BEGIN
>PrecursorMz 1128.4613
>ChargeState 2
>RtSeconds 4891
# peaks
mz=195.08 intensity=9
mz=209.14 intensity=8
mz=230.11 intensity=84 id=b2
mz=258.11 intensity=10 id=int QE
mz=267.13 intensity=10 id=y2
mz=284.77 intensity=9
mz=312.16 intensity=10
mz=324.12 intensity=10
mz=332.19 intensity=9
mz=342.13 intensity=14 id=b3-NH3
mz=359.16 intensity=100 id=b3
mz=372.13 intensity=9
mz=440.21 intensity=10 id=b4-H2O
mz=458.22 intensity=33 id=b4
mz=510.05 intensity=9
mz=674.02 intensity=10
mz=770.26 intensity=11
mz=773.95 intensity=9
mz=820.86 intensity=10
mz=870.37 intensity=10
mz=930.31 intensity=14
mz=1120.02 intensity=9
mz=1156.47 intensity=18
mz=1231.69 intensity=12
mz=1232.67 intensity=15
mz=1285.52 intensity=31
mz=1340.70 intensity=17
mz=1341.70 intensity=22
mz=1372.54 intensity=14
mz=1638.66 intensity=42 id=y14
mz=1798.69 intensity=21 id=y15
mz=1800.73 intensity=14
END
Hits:
#1 TQEVC(cam)PTGC(cam)GC(cam)HC(cam)LLESTF 0.90
PTMs: carbamidomethylation on C5, carbamidomethylation on C9, carbamidomethylation on C11 and carbamidomethylation on C13
Monoisotopic mass: 2254.9115 Da
Precursor mass error: -1.6 ppm
Intensity explained: 53%
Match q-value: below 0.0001
Source protein: GATOR2 complex protein WDR59 (WDR59, Q6PJI9)
Taxon: Homo sapiens
Neutral mass: 2254.908 Da
Residues the ladder does not order: T1-Q2, P6-S17, T18-F19

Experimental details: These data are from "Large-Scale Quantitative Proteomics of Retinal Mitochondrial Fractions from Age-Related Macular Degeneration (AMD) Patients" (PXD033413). The sample was taken from Homo sapiens. Sample details: material: retinal pigment epithelium, organelle-enriched fraction; clinical group: early AMD (Minnesota Grading System stage 2). The digesting enzyme was trypsin. Recorded on Orbitrap Fusion Lumos.